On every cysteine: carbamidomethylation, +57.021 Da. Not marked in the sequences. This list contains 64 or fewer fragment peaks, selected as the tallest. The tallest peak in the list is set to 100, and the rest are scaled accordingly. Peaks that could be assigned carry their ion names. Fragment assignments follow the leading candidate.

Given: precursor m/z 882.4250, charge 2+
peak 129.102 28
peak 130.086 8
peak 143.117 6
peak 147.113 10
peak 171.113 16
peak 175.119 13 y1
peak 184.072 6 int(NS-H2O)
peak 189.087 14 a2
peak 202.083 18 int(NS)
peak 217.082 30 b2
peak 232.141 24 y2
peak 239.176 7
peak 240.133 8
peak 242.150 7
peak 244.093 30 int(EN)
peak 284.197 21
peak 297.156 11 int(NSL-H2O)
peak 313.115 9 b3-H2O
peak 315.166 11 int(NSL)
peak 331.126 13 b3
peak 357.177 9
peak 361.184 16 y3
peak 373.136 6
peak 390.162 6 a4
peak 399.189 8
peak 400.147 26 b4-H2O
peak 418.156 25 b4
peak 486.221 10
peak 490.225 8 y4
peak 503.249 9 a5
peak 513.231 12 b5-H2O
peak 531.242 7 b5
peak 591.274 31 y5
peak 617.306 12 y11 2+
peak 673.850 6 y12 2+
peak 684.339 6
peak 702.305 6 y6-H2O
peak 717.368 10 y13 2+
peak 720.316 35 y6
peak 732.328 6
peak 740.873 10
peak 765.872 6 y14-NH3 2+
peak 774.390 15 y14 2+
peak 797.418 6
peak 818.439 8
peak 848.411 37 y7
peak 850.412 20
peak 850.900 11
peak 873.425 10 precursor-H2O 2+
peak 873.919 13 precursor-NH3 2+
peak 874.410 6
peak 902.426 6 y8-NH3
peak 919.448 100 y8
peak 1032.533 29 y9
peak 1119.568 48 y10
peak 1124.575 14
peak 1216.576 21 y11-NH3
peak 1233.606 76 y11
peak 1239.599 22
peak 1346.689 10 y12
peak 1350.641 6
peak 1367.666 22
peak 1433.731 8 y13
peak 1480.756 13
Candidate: SENSLNSIAKETEEGR
Reliability: 99%
Other candidates: none
Modified residues: none
Molecular formula: C70H118N22O31
Precursor error: +1.2 ppm
Matched intensity: 72%
Backbone bonds with an ion: 14 of 15
Stretches of unproven order: S1-E2

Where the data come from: Recorded for this sample: run type: standard. Fragmentation: HCD. Material: synthetic peptides.